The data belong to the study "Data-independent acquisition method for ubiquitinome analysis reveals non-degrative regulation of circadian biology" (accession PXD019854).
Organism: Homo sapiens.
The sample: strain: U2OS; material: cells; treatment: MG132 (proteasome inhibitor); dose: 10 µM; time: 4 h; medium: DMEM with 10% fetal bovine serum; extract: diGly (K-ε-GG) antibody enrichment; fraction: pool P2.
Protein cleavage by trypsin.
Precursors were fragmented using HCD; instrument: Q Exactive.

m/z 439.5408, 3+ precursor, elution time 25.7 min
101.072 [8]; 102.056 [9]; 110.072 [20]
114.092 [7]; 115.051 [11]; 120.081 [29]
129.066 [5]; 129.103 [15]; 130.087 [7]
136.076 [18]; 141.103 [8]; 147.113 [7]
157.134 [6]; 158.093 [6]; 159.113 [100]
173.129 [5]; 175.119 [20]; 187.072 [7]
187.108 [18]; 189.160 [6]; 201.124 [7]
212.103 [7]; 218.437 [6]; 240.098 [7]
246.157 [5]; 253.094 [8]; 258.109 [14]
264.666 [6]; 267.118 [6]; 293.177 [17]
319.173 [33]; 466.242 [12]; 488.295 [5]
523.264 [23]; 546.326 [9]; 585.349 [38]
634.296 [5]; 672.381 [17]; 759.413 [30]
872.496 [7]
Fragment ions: 175.119 is y1 +R, 319.173 is y3 +GS, 466.242 is y4 +F, 523.264 is y5 +G, 158.093 is y1-NH3, 634.296 is y6-NH3, 267.118 is a2, 101.072 is immonium Q, 102.056 is immonium E, 120.081 is immonium F
Matches: {"M(+15.99)FK(+114.04)EQGFGSR": 0.90}
Theoretical neutral mass: 1315.5979 Da; Mass error: +2.0 ppm; Cleavages seen: 4 of 9; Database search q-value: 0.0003; Species: Homo sapiens; Neutral mass: 1315.601 Da